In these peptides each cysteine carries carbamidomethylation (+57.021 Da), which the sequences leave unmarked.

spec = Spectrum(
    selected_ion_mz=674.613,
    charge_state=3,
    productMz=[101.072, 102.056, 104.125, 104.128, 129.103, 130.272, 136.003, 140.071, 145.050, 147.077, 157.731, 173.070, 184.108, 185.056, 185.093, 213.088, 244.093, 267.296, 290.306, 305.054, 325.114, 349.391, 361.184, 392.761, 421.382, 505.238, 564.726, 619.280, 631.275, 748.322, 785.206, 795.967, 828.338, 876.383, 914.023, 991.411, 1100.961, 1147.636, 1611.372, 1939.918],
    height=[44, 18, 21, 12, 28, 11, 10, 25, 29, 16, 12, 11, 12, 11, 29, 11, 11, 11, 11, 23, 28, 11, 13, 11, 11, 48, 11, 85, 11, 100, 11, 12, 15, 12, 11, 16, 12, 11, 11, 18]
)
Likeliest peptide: QTEDKQDADDQENGSGER
Probability: 90%
Could also be: none
Modified residues: none; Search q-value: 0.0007; Organism: Mus musculus; Precursor neutral mass: 2020.817 Da; Residues the ladder does not order: Q1-D9, G14-S15, G16-R18
Assignments: y3 at 361.18; y5 at 505.24; y6 at 619.28; y7 at 748.32; y8 at 876.38; y9 at 991.41; b2-NH3 at 213.09; b7-NH3 at 828.34; b10-H2O++ at 564.73; a1 at 101.07; int QD at 244.09; immonium E at 102.06

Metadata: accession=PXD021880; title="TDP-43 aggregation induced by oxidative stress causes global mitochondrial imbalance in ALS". The origin of the sample is Mus musculus. The protein sample was treated with trypsin for digestion. Recorded on Q Exactive HF. Fragment m/z values are singly charged equivalents where a charge could be assigned, and as recorded otherwise.